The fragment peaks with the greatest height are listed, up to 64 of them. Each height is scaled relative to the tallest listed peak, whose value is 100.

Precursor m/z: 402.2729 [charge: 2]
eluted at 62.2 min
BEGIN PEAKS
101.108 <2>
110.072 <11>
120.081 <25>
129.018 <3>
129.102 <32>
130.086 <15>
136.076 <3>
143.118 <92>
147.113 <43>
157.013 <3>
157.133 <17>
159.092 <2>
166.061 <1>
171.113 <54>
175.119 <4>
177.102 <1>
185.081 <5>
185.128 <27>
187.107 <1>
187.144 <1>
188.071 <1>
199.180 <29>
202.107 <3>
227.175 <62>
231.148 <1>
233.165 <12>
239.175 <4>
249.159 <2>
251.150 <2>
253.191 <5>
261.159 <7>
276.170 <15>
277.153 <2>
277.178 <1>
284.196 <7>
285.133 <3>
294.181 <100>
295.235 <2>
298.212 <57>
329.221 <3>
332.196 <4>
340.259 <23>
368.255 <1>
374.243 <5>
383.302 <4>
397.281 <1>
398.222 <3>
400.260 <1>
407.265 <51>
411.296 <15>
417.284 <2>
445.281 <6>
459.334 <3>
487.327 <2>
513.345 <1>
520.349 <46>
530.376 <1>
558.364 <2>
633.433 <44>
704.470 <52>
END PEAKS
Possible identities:
- GIILIFK (0.50)
- GLLLLFK (0.50)
Explained peaks, assuming the first:
mz,ion
101.11,imm(K)
120.08,imm(F)
129.10,y1-H2O
130.09,y1-NH3
143.12,a2
147.11,y1
171.11,b2
199.18,int. II-CO
227.18,int. II
233.17,int. IF-CO
261.16,int. IF
276.17,y2-H2O
277.15,y2-NH3
284.20,b3
294.18,y2
340.26,int. IIL
374.24,int. LIF
397.28,b4
407.27,y3
487.33,int. ILIF
520.35,y4
633.43,y5

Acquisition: Source species: Drosophila melanogaster. Enzyme used for proteolysis: trypsin. MS/MS on Q Exactive, fragmentation by HCD.